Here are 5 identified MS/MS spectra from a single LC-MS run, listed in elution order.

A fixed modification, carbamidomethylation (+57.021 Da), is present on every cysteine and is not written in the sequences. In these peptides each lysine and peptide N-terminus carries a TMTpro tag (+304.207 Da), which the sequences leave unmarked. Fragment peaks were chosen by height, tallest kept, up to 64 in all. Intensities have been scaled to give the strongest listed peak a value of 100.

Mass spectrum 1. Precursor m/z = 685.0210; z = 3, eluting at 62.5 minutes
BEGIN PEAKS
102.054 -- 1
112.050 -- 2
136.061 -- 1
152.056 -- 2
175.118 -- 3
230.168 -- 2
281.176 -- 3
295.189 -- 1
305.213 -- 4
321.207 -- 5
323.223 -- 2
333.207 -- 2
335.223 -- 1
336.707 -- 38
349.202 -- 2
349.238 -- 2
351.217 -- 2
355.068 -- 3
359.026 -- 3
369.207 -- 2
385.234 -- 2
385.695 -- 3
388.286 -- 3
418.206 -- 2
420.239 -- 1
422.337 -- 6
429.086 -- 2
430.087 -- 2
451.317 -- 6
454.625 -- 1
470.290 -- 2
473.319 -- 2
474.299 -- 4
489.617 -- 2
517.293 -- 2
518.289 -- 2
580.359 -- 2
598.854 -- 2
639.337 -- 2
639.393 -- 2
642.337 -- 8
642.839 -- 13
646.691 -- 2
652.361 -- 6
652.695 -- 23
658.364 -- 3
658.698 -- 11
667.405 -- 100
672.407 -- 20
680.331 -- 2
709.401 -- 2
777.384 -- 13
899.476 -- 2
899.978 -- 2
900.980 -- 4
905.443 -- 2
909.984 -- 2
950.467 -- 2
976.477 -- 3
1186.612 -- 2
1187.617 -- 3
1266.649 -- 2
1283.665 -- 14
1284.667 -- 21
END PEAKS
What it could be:
#1 RQT[Phospho]PPLAQPSASPYR (0.99)
Peak annotations:
BEGIN PEAKS
102.054 -- 1 "?"
112.050 -- 2 "?"
136.061 -- 1 "?"
152.056 -- 2 "?"
175.118 -- 3 "y1"
230.168 -- 2 "?"
281.176 -- 3 "?"
295.189 -- 1 "b2(2+)"
305.213 -- 4 "whole tag"
321.207 -- 5 "?"
323.223 -- 2 "?"
333.207 -- 2 "?"
335.223 -- 1 "?"
336.707 -- 38 "b3-98(2+)"
349.202 -- 2 "?"
349.238 -- 2 "?"
351.217 -- 2 "?"
355.068 -- 3 "?"
359.026 -- 3 "?"
369.207 -- 2 "?"
385.234 -- 2 "b4-98(2+)"
385.695 -- 3 "b3(2+)"
388.286 -- 3 "?"
418.206 -- 2 "y3-17"
420.239 -- 1 "?"
422.337 -- 6 "?"
429.086 -- 2 "?"
430.087 -- 2 "?"
451.317 -- 6 "?"
454.625 -- 1 "?"
470.290 -- 2 "?"
473.319 -- 2 "?"
474.299 -- 4 "?"
489.617 -- 2 "?"
517.293 -- 2 "?"
518.289 -- 2 "?"
580.359 -- 2 "?"
598.854 -- 2 "?"
639.337 -- 2 "?"
639.393 -- 2 "?"
642.337 -- 8 "y12(2+)"
642.839 -- 13 "?"
646.691 -- 2 "?"
652.361 -- 6 "precursor-98(3+)"
652.695 -- 23 "?"
658.364 -- 3 "?"
658.698 -- 11 "?"
667.405 -- 100 "?"
672.407 -- 20 "b3-98"
680.331 -- 2 "y6"
709.401 -- 2 "?"
777.384 -- 13 "y7"
899.476 -- 2 "?"
899.978 -- 2 "?"
900.980 -- 4 "?"
905.443 -- 2 "y8"
909.984 -- 2 "?"
950.467 -- 2 "?"
976.477 -- 3 "y9"
1186.612 -- 2 "y11"
1187.617 -- 3 "y11 iso1"
1266.649 -- 2 "y12-17"
1283.665 -- 14 "y12"
1284.667 -- 21 "y12 iso1"
END PEAKS

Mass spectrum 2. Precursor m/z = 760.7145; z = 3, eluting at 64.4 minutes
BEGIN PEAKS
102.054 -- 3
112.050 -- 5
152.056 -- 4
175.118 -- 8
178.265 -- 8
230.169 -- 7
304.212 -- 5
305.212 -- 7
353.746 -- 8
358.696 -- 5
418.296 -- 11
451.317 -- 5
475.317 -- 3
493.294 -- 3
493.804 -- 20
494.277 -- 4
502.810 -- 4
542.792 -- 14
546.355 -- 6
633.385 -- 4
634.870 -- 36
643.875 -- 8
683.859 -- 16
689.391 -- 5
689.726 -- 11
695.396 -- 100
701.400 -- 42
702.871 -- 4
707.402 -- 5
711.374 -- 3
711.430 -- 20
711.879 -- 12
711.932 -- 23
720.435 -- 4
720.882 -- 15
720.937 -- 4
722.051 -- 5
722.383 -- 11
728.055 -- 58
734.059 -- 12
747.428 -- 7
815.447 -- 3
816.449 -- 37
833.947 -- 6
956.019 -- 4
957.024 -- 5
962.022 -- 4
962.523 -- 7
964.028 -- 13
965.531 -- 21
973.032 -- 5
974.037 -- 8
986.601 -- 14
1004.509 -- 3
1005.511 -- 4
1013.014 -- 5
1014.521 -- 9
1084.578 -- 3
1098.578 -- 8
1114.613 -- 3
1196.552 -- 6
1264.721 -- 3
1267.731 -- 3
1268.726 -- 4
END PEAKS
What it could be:
#1 LGASNS[Phospho]PGQPNS[Phospho]VKR (0.99)
Peak annotations:
BEGIN PEAKS
102.054 -- 3 "?"
112.050 -- 5 "?"
152.056 -- 4 "?"
175.118 -- 8 "y1"
178.265 -- 8 "?"
230.169 -- 7 "?"
304.212 -- 5 "y2(2+)"
305.212 -- 7 "whole tag"
353.746 -- 8 "y3(2+)"
358.696 -- 5 "?"
418.296 -- 11 "b1"
451.317 -- 5 "?"
475.317 -- 3 "b2"
493.294 -- 3 "?"
493.804 -- 20 "y6-98(2+)"
494.277 -- 4 "?"
502.810 -- 4 "?"
542.792 -- 14 "y6(2+)"
546.355 -- 6 "b3"
633.385 -- 4 "b4"
634.870 -- 36 "y9-98(2+)"
643.875 -- 8 "?"
683.859 -- 16 "y9(2+)"
689.391 -- 5 "?"
689.726 -- 11 "?"
695.396 -- 100 "?"
701.400 -- 42 "?"
702.871 -- 4 "?"
707.402 -- 5 "?"
711.374 -- 3 "?"
711.430 -- 20 "?"
711.879 -- 12 "?"
711.932 -- 23 "?"
720.435 -- 4 "?"
720.882 -- 15 "?"
720.937 -- 4 "?"
722.051 -- 5 "?"
722.383 -- 11 "?"
728.055 -- 58 "precursor-98(3+)"
734.059 -- 12 "?"
747.428 -- 7 "b5"
815.447 -- 3 "?"
816.449 -- 37 "b6-98"
833.947 -- 6 "?"
956.019 -- 4 "?"
957.024 -- 5 "?"
962.022 -- 4 "?"
962.523 -- 7 "?"
964.028 -- 13 "?"
965.531 -- 21 "?"
973.032 -- 5 "?"
974.037 -- 8 "?"
986.601 -- 14 "y6-98"
1004.509 -- 3 "?"
1005.511 -- 4 "?"
1013.014 -- 5 "?"
1014.521 -- 9 "?"
1084.578 -- 3 "y6"
1098.578 -- 8 "b9-98"
1114.613 -- 3 "?"
1196.552 -- 6 "b9"
1264.721 -- 3 "?"
1267.731 -- 3 "?"
1268.726 -- 4 "y9-98"
END PEAKS

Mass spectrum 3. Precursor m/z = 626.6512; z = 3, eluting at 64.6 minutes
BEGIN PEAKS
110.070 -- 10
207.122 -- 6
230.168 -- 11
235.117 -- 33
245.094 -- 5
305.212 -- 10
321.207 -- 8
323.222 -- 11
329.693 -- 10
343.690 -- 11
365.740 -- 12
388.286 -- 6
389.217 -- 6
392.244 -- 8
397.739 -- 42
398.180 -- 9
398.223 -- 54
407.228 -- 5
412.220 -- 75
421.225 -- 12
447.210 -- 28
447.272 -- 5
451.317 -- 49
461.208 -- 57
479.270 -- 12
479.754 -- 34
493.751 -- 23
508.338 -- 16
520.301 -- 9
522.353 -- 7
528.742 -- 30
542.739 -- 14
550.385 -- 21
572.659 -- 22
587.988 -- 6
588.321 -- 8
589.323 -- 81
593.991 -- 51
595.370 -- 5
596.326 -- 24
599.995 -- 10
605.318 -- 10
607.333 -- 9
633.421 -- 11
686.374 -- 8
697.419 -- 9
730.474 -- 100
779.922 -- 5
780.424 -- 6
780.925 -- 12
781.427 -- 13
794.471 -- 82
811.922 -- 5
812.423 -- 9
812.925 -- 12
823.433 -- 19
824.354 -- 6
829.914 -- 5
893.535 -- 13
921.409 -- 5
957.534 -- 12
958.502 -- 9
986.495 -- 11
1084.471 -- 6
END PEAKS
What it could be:
#1 SQS[Phospho]PHYPM[Oxidation]VK (0.99)
Peak annotations:
BEGIN PEAKS
110.070 -- 10 "immonium H"
207.122 -- 6 "int. PH-28"
230.168 -- 11 "?"
235.117 -- 33 "int. PH"
245.094 -- 5 "int. PM[Oxidation]"
305.212 -- 10 "whole tag"
321.207 -- 8 "?"
323.222 -- 11 "?"
329.693 -- 10 "?"
343.690 -- 11 "?"
365.740 -- 12 "y4-64(2+)"
388.286 -- 6 "?"
389.217 -- 6 "?"
392.244 -- 8 "b1"
397.739 -- 42 "y4(2+)"
398.180 -- 9 "int. PHY"
398.223 -- 54 "?"
407.228 -- 5 "?"
412.220 -- 75 "b5-98(2+)"
421.225 -- 12 "?"
447.210 -- 28 "?"
447.272 -- 5 "y5-64(2+)"
451.317 -- 49 "y1"
461.208 -- 57 "b5(2+)"
479.270 -- 12 "y5(2+)"
479.754 -- 34 "?"
493.751 -- 23 "b6-98(2+)"
508.338 -- 16 "?"
520.301 -- 9 "b2"
522.353 -- 7 "?"
528.742 -- 30 "?"
542.739 -- 14 "b6(2+)"
550.385 -- 21 "y2"
572.659 -- 22 "?"
587.988 -- 6 "?"
588.321 -- 8 "?"
589.323 -- 81 "b3-98"
593.991 -- 51 "precursor-98(3+)"
595.370 -- 5 "?"
596.326 -- 24 "y7(2+)"
599.995 -- 10 "?"
605.318 -- 10 "precursor-64(3+)"
607.333 -- 9 "?"
633.421 -- 11 "y3-64"
686.374 -- 8 "b4-98"
697.419 -- 9 "y3"
730.474 -- 100 "y4-64"
779.922 -- 5 "?"
780.424 -- 6 "?"
780.925 -- 12 "?"
781.427 -- 13 "?"
794.471 -- 82 "y4"
811.922 -- 5 "?"
812.423 -- 9 "?"
812.925 -- 12 "?"
823.433 -- 19 "b5-98"
824.354 -- 6 "?"
829.914 -- 5 "?"
893.535 -- 13 "y5-64"
921.409 -- 5 "b5"
957.534 -- 12 "y5"
958.502 -- 9 "?"
986.495 -- 11 "b6-98"
1084.471 -- 6 "b6"
END PEAKS

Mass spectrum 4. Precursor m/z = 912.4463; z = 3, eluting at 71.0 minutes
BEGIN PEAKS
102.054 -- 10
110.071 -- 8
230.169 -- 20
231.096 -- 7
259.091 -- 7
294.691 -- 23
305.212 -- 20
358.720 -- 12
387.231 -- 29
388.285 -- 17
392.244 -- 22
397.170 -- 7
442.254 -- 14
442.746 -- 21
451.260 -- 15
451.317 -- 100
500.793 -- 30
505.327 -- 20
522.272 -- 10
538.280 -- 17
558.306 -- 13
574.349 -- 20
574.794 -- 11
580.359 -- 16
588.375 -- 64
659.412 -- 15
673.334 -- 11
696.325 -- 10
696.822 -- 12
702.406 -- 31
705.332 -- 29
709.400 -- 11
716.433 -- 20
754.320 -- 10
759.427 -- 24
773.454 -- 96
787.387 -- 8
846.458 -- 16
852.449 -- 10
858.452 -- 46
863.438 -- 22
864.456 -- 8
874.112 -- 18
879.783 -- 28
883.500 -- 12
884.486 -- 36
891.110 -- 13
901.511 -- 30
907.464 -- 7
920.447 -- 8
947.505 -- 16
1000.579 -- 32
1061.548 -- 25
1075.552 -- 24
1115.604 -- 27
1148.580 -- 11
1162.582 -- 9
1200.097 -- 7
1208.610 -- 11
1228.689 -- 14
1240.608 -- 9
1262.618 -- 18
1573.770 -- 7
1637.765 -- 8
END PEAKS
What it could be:
#1 SLS[Phospho]QGSTNSNM[Oxidation]LDVQGGAHK (0.90)
Peak annotations:
BEGIN PEAKS
102.054 -- 10 "?"
110.071 -- 8 "immonium H"
230.169 -- 20 "?"
231.096 -- 7 "?"
259.091 -- 7 "?"
294.691 -- 23 "y2(2+)"
305.212 -- 20 "whole tag"
358.720 -- 12 "y4(2+)"
387.231 -- 29 "y5(2+)"
388.285 -- 17 "?"
392.244 -- 22 "b1"
397.170 -- 7 "?"
442.254 -- 14 "?"
442.746 -- 21 "y6-17(2+)"
451.260 -- 15 "y6(2+)"
451.317 -- 100 "y1"
500.793 -- 30 "y7(2+)"
505.327 -- 20 "b2"
522.272 -- 10 "?"
538.280 -- 17 "?"
558.306 -- 13 "y8(2+)"
574.349 -- 20 "b3-98"
574.794 -- 11 "?"
580.359 -- 16 "?"
588.375 -- 64 "y2"
659.412 -- 15 "y3"
673.334 -- 11 "?"
696.325 -- 10 "?"
696.822 -- 12 "?"
702.406 -- 31 "b4-98"
705.332 -- 29 "?"
709.400 -- 11 "?"
716.433 -- 20 "y4"
754.320 -- 10 "?"
759.427 -- 24 "b5-98"
773.454 -- 96 "y5"
787.387 -- 8 "?"
846.458 -- 16 "b6-98"
852.449 -- 10 "?"
858.452 -- 46 "?"
863.438 -- 22 "?"
864.456 -- 8 "?"
874.112 -- 18 "?"
879.783 -- 28 "precursor-98(3+)"
883.500 -- 12 "?"
884.486 -- 36 "y6-17"
891.110 -- 13 "precursor-64(3+)"
901.511 -- 30 "y6"
907.464 -- 7 "?"
920.447 -- 8 "?"
947.505 -- 16 "b7-98"
1000.579 -- 32 "y7"
1061.548 -- 25 "b8-98"
1075.552 -- 24 "?"
1115.604 -- 27 "y8"
1148.580 -- 11 "b9-98"
1162.582 -- 9 "?"
1200.097 -- 7 "?"
1208.610 -- 11 "?"
1228.689 -- 14 "y9"
1240.608 -- 9 "?"
1262.618 -- 18 "b10-98"
1573.770 -- 7 "?"
1637.765 -- 8 "b13-98"
END PEAKS

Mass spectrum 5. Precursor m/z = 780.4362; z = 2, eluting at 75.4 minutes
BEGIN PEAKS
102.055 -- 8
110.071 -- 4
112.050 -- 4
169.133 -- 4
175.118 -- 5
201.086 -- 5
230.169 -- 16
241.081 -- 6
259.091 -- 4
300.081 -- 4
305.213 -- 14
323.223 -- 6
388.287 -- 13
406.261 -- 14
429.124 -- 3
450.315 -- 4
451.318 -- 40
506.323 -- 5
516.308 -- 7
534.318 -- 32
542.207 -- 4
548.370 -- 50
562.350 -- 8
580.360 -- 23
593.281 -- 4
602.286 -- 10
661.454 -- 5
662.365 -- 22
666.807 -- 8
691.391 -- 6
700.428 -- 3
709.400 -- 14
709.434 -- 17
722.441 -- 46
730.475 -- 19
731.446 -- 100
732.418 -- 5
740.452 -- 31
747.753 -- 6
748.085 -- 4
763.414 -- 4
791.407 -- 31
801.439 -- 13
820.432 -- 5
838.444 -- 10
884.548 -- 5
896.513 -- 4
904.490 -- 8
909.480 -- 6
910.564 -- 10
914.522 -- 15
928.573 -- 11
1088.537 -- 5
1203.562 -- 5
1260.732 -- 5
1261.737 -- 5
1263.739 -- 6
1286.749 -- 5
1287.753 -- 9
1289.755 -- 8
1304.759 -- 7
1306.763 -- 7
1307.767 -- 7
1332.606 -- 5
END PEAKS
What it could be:
#1 TQPTS[Phospho]LPK (0.99)
Peak annotations:
BEGIN PEAKS
102.055 -- 8 "?"
110.071 -- 4 "?"
112.050 -- 4 "?"
169.133 -- 4 "?"
175.118 -- 5 "?"
201.086 -- 5 "?"
230.169 -- 16 "?"
241.081 -- 6 "?"
259.091 -- 4 "?"
300.081 -- 4 "?"
305.213 -- 14 "whole tag"
323.223 -- 6 "?"
388.287 -- 13 "?"
406.261 -- 14 "b1"
429.124 -- 3 "?"
450.315 -- 4 "?"
451.318 -- 40 "y1"
506.323 -- 5 "a2"
516.308 -- 7 "b2-18"
534.318 -- 32 "b2"
542.207 -- 4 "?"
548.370 -- 50 "y2"
562.350 -- 8 "?"
580.360 -- 23 "?"
593.281 -- 4 "?"
602.286 -- 10 "?"
661.454 -- 5 "y3"
662.365 -- 22 "?"
666.807 -- 8 "?"
691.391 -- 6 "?"
700.428 -- 3 "?"
709.400 -- 14 "?"
709.434 -- 17 "?"
722.441 -- 46 "?"
730.475 -- 19 "y4-98"
731.446 -- 100 "precursor-98(2+)"
732.418 -- 5 "b4"
740.452 -- 31 "?"
747.753 -- 6 "?"
748.085 -- 4 "?"
763.414 -- 4 "?"
791.407 -- 31 "?"
801.439 -- 13 "b5-98"
820.432 -- 5 "?"
838.444 -- 10 "?"
884.548 -- 5 "?"
896.513 -- 4 "?"
904.490 -- 8 "?"
909.480 -- 6 "?"
910.564 -- 10 "?"
914.522 -- 15 "b6-98"
928.573 -- 11 "y6-98"
1088.537 -- 5 "?"
1203.562 -- 5 "?"
1260.732 -- 5 "?"
1261.737 -- 5 "?"
1263.739 -- 6 "?"
1286.749 -- 5 "?"
1287.753 -- 9 "?"
1289.755 -- 8 "?"
1304.759 -- 7 "?"
1306.763 -- 7 "?"
1307.767 -- 7 "?"
1332.606 -- 5 "?"
END PEAKS

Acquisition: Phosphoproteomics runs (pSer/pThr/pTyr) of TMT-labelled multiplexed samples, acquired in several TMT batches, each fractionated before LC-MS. Conditions of this sample: fraction: 1. Protein digestion was performed with trypsin. Precursor fragmentation: HCD.